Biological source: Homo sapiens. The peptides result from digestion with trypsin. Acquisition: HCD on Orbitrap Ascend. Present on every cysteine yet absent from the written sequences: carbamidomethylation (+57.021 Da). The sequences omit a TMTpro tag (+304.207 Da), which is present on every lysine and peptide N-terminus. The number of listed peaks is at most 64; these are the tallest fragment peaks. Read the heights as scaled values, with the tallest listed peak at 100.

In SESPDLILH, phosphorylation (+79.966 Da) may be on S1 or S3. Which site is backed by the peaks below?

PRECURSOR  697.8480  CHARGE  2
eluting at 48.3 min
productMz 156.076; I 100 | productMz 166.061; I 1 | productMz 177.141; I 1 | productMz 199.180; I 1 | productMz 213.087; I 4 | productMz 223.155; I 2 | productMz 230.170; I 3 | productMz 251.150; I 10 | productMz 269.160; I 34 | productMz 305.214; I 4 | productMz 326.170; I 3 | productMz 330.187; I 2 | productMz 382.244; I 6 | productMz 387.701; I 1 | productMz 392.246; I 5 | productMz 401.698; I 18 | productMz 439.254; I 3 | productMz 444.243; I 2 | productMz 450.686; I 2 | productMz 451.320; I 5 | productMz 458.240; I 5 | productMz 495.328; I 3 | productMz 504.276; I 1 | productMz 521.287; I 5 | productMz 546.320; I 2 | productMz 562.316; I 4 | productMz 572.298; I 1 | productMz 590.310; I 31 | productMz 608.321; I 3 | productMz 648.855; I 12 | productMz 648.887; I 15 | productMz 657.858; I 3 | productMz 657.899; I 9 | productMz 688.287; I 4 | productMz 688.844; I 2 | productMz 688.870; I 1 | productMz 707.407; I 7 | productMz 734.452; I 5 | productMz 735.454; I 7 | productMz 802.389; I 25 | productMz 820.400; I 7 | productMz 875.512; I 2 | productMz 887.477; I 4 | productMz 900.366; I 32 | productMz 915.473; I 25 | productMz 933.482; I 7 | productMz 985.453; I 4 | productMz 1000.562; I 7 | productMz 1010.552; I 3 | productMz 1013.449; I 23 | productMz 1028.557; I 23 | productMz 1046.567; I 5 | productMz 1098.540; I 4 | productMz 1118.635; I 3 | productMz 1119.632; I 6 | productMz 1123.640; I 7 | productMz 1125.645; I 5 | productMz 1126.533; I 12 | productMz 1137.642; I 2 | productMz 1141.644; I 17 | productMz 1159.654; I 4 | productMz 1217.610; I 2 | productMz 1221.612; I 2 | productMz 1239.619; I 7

The modification is assigned to S3: SES[+79.9663]PDLILH. Agreement with b1 at 392.246 and b2 at 521.287 is found for S3 but not for S1.

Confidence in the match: almost certain, 99%
Fragment ions:
  156.08 y1
  213.09 int(PD)
  251.15 y2-H2O
  269.16 y2
  305.21 intact tag
  326.17 int(PDL)
  382.24 y3
  392.25 b1
  439.25 int(PDLI)
  495.33 y4
  521.29 b2
  590.31 b3-H3PO4
  648.86 p-H3PO4++
  688.29 b3
  688.84 p-H2O++
  707.41 y6
  802.39 b5-H3PO4
  900.37 b5
  915.47 b6-H3PO4
  985.45 a6
  1013.45 b6
  1028.56 b7-H3PO4
  1098.54 a7
  1126.53 b7
  1141.64 b8-H3PO4
  1221.61 b8-H2O
  1239.62 b8